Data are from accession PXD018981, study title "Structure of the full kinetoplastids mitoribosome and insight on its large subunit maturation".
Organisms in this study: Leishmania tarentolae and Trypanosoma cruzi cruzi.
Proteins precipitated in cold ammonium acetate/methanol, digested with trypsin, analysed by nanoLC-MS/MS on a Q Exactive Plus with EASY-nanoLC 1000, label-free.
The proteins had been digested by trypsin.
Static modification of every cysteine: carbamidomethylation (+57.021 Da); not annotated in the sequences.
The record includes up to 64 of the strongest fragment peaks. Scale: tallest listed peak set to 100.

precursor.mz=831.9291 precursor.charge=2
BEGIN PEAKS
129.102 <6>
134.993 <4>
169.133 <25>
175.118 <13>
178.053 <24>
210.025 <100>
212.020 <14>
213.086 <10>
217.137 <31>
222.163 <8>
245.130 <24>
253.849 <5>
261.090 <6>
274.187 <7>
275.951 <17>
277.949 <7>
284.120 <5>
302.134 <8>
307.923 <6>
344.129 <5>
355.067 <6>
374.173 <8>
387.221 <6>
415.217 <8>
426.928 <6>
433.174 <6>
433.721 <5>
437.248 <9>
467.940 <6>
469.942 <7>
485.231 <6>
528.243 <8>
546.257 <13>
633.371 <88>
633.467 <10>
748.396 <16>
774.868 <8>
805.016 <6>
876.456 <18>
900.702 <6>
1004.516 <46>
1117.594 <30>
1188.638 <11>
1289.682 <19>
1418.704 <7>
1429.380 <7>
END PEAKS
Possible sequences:
- LMETAIQQDPVYVR | high
PTMs: none
Calculated monoisotopic mass: 1661.8447 Da
Precursor error: -0.6 ppm
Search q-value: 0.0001
Assignments:
633.371,y5
1004.516,y8
217.137,a2
1117.594,y9
245.130,b2
1289.682,y11
876.456,y7
748.396,y6
175.118,y1
546.257,b5
1188.638,y10
213.086,int DP
437.248,y3
302.134,int ETA
528.243,b5-H2O
415.217,int ETAI
374.173,b3
274.187,y2
261.090,int ME
485.231,int IQQD
433.174,int META